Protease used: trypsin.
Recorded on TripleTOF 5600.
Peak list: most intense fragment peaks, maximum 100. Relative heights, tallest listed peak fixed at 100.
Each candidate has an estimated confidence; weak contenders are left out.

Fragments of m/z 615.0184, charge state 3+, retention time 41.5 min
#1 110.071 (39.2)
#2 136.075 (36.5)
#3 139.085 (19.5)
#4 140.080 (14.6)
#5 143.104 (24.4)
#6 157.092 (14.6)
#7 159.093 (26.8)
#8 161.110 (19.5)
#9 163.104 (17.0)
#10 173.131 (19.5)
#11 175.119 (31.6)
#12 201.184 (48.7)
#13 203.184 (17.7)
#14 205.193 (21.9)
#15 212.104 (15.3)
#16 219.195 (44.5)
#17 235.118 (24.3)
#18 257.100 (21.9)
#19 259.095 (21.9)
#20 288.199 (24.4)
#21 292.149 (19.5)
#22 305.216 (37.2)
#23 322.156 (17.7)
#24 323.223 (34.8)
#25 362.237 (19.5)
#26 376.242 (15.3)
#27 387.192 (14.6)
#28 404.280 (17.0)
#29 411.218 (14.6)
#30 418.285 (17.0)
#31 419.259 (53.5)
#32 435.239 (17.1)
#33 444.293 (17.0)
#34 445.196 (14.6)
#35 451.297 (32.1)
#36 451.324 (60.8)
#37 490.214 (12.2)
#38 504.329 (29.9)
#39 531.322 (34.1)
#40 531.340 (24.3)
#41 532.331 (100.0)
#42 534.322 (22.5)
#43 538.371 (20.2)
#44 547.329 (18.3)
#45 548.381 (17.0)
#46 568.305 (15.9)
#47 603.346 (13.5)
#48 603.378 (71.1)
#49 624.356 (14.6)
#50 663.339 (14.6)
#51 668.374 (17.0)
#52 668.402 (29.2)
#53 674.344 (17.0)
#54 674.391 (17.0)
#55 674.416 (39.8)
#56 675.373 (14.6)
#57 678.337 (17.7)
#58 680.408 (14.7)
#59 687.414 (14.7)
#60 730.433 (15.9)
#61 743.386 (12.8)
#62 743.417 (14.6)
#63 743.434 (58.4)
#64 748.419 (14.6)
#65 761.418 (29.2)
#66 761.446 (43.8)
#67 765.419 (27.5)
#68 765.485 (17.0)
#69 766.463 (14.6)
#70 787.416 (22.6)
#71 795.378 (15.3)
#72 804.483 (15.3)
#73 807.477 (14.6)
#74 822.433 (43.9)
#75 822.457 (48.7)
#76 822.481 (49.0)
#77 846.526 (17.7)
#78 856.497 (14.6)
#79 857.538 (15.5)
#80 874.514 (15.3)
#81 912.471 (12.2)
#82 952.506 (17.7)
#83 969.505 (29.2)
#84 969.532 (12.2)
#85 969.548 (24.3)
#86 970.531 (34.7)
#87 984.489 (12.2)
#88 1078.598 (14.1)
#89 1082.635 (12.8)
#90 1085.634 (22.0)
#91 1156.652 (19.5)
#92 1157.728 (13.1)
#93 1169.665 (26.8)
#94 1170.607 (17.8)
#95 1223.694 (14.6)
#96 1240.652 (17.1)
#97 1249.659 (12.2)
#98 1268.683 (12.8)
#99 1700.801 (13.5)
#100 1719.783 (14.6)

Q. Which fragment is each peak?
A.
175.119	y1+ +R
444.293	y4+ +IVG
531.322	y5+ +S
668.374	y6+ +H
822.457	y8+ +GP
969.532	y9+ +F
1169.665	y11+ +SL
362.237	b1+ +[iTRAQ8plex]-G
419.259	b2+ +G
532.331	b3+ +L
603.378	b4+ +A
674.416	b5+ +A
761.446	b6+ +S
874.514	b7+ +L
1078.598	b9+ +FG
748.419	y7-NH3+
952.506	y9-NH3+
743.434	b6-H2O+
110.071	imm H

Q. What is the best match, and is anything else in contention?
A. {"[iTRAQ8plex]-GGLAASLFGPHSIVGR": 0.99}